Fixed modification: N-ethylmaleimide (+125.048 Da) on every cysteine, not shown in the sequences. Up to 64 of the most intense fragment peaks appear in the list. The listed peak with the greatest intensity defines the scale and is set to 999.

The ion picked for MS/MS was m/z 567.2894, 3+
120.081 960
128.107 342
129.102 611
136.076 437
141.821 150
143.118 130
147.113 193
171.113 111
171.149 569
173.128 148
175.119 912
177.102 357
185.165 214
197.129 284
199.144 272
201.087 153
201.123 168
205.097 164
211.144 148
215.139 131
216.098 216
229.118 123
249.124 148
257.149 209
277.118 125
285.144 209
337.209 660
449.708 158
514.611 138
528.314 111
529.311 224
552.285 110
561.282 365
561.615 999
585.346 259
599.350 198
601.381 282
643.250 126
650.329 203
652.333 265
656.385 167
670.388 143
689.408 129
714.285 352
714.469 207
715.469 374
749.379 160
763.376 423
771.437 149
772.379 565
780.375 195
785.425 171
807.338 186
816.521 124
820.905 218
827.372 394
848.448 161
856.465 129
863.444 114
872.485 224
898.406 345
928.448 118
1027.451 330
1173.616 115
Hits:
- RCEEALAEAASLRR [firm, 99%]
Molecular formula: C69H118N24O24S | Calculated monoisotopic mass: 1698.8472 Da | Error: -0.5 ppm | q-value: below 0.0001 | Protein: Transport and Golgi organization protein 1 (Tango1, Q9VMA7) | Residues: 1226-1239 | Species: Drosophila melanogaster
Peak labels:
  175.12 y1
  337.21 y6 2+
  449.71 b7 2+
  529.31 y10 2+
  561.28 prec-H2O 3+
  561.62 prec-NH3 3+
  585.35 y5-NH3
  643.25 b4
  656.39 y6-NH3
  714.29 b5
  763.38 b13 2+
  772.38 y13 2+
  785.43 y7-NH3
  827.37 b6
  856.47 y8-NH3
  898.41 b7
  1027.45 b8

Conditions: In terms of species, the sample is from Drosophila melanogaster. Experimental condition: strain: S2R+; material: cells; genotype: control knockdown (lacZ dsRNA). Protease used: trypsin. Instrument used: Q Exactive Plus. Fragmentation used: HCD.